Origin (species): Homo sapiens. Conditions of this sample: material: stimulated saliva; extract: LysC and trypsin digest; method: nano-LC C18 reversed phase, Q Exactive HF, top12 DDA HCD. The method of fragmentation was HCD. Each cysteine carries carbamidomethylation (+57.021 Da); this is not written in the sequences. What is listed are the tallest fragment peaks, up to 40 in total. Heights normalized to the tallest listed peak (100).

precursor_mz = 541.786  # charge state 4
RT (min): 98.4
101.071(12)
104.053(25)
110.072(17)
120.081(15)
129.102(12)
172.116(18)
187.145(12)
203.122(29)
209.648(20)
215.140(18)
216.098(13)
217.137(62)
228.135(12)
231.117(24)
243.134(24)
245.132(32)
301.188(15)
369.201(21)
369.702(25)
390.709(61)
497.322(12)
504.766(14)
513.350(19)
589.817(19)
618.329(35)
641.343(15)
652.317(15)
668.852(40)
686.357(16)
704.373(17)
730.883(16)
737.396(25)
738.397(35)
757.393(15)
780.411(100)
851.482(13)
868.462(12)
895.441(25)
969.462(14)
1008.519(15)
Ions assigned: y6 (780.411) | y6(2+) (390.709) | y7 +D (895.441) | y8 +I (1008.519) | y8(2+) (504.766) | y10(2+) +GI (589.817) | y11(2+) +G (618.329) | y12(2+) +T (668.852) | y13(2+) +A (704.373) | b2 +ML (245.132) | b6 (686.357) | b7 +A (757.393) | y1-18 (129.102) | y14-18(2+) (730.883) | a2 (217.137) | internal LE-28 (215.140) | internal TGG (216.098) | internal GGI (228.135) | internal LE (243.134) | imm Q (101.071) | imm M (104.053) | imm H (110.072)
Sequence: MLLEAQAATGGIIDPHRNEK
Confidence: very likely
Alternatives: none close
Calculated monoisotopic mass: 2163.1106 Da; Source protein: Desmoplakin (DSP, P15924); Species: Homo sapiens; Order taken from the database: M1-L2, L3-Q6, G11-I12, P15-K20